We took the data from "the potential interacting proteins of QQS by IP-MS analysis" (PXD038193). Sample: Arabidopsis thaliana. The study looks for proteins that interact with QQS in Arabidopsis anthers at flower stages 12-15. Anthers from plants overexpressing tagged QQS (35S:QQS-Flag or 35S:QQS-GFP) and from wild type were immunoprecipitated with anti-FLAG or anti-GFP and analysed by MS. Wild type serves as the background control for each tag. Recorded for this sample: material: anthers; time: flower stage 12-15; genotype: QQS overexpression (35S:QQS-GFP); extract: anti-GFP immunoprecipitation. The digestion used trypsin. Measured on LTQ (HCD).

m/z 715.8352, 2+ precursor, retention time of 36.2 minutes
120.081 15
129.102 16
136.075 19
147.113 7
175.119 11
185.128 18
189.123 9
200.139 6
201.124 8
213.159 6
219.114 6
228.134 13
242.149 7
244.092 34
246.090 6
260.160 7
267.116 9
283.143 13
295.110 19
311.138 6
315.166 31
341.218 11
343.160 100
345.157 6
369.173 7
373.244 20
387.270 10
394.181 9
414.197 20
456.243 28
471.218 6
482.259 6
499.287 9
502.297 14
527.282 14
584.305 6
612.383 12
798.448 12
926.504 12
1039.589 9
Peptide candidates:
1. FYEIDIDTETGK - tentative
2. KALEDYGC[Carbamidomethyl]FEAK - doubtful
Measured neutral mass: 1429.656 Da
Assigned peaks, assuming the first:
  147.113 y1
  311.138 b2
  129.102 y1-H2O
  283.143 a2
  120.081 immonium F
  136.075 immonium Y